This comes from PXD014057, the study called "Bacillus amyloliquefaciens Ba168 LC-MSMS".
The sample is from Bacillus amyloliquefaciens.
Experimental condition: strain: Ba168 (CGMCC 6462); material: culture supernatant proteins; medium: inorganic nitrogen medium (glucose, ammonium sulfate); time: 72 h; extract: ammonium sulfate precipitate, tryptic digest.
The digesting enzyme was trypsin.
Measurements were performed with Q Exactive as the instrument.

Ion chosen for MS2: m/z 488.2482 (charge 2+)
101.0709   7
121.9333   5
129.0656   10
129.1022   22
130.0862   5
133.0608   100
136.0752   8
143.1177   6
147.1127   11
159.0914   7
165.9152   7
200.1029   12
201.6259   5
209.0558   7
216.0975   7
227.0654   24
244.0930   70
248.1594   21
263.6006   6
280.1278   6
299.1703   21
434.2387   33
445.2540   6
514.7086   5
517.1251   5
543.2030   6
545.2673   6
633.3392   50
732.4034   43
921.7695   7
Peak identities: {"y1 +K": 147.1127, "y2 +T": 248.1594, "y3 +W": 434.2387, "y5 +AQ": 633.3392, "y6 +V": 732.4034, "b2 +DQ": 244.0930, "y1-H2O": 129.1022, "y1-NH3": 130.0862, "y4-NH3": 545.2673, "b2-NH3": 227.0654, "a2": 216.0975, "int. AQ": 200.1029, "int. QVA": 299.1703, "Imm-Q": 101.0709, "Imm-W": 159.0914}
Peptide call: DQVAQWTK
Estimated confidence: 99%
Elemental formula: C43H66N12O14; Monoisotopic mass: 974.4821 Da; Explained intensity: 64%; Bonds covered: 5 of 7